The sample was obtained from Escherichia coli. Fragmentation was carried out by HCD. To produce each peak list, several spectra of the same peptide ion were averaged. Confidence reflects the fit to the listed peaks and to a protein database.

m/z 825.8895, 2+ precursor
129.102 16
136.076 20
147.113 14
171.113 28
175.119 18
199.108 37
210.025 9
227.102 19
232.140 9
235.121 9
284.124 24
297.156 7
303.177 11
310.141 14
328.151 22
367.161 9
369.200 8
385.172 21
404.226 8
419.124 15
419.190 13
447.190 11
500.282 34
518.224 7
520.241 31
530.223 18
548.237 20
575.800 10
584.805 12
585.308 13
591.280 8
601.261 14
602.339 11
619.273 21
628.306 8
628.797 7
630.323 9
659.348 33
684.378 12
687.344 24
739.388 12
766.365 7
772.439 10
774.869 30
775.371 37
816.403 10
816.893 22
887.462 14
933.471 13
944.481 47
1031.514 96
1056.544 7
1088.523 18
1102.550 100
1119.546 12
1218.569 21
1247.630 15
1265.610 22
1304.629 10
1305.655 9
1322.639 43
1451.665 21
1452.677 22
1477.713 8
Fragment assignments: 136.076 (Y immonium); 171.113 (a2); 175.119 (y1); 199.108 (b2); 232.140 (y2); 284.124 (internal PEG); 303.177 (y3); 310.141 (b3-H2O); 328.151 (b3); 367.161 (b4-H2O); 385.172 (b4); 404.226 (y4); 585.308 (y6-NH3); 659.348 (y7); 766.365 (y16-H2O²⁺); 772.439 (y8); 775.371 (y16²⁺); 816.893 (parent-H2O²⁺); 1056.544 (y12-H2O); 1452.677 (y15)
ID: TPEGY(no)ASGSLGPTTAGR (0.99)
PTMs: nitrosylation on Y5; Formula: C68H107N21O27; Calculated mass: 1649.7645 Da; Intensity explained: 30%